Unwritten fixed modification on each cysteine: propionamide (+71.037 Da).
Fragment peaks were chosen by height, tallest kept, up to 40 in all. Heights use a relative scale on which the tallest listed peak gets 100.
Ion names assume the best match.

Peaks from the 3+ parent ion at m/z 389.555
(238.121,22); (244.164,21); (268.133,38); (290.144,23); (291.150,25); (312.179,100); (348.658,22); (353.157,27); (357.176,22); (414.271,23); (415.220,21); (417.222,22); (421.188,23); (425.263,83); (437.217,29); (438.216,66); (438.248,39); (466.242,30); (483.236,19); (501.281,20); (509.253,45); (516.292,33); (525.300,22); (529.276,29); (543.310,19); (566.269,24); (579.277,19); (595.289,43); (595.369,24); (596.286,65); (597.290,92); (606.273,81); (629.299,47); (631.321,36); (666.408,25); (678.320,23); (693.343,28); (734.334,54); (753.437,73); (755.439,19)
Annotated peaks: 312.179 -> y2+; 353.157 -> HSAG internal; 425.263 -> y3+; 483.236 -> b4-H2O+; 595.369 -> y5+; 666.408 -> y6+; 753.437 -> y7+
Rank 1: YIHSAGIIHR
Assignment confidence: 0.95
Mods: none; Elemental formula: C53H83N17O13; Residues the ladder does not order: Y1-H3, G6-I7, H9-R10

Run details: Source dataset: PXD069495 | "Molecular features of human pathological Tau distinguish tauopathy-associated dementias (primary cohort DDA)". The sample originates from Homo sapiens. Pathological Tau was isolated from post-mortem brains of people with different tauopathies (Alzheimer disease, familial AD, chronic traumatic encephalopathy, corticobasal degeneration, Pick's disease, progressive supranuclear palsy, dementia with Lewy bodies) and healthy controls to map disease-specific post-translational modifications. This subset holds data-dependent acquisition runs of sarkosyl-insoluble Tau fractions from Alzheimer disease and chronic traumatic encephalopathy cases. Experimental condition: material: cerebral cortex; clinical group: chronic traumatic encephalopathy; extract: sarkosyl-insoluble fraction. enzyme=trypsin. These spectra were measured on timsTOF Pro.